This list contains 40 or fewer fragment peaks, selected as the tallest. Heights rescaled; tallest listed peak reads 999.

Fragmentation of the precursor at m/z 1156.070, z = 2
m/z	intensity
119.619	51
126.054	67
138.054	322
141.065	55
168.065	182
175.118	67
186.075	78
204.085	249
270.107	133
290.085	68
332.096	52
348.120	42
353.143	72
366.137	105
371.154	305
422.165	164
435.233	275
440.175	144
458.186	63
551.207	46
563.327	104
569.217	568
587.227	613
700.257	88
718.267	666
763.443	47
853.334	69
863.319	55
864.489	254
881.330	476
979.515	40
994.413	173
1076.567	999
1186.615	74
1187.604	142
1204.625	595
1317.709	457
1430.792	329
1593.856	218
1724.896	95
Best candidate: (+26)-GGETSEMYLIQPDTSIKPYR
Confidence: 90%
Calculated monoisotopic mass: 2310.1202 Da
Bond coverage: 16 of 19
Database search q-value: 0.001
Protein: Fibrinogen beta chain (Fgb, Q8K0E8)
Protein's organism: Mus musculus
Precursor neutral mass: 2310.125 Da
Residues the ladder does not order: G1-G2, S15-I16, P18-Y19
Peak annotations:
- b2, 141.065
- y1, 175.118
- b3, 270.107
- int(SEM), 348.120
- b4-H2O, 353.143
- b4, 371.154
- y3, 435.233
- b5-H2O, 440.175
- b5, 458.186
- y4, 563.327
- b6-H2O, 569.217
- b6, 587.227
- b7-H2O, 700.257
- b7, 718.267
- y6, 763.443
- a8, 853.334
- b8-H2O, 863.319
- y7, 864.489
- b8, 881.330
- y8, 979.515
- b9, 994.413
- y9, 1076.567
- y10-H2O, 1186.615
- y10-NH3, 1187.604
- y10, 1204.625
- y11, 1317.709
- y12, 1430.792
- y13, 1593.856
- y14, 1724.896

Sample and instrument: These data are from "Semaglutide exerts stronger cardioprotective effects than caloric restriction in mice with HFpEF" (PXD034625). The sample was prepared from Mus musculus. Conditions of this sample: material: blood plasma. Protein cleavage by trypsin. The method of fragmentation was HCD.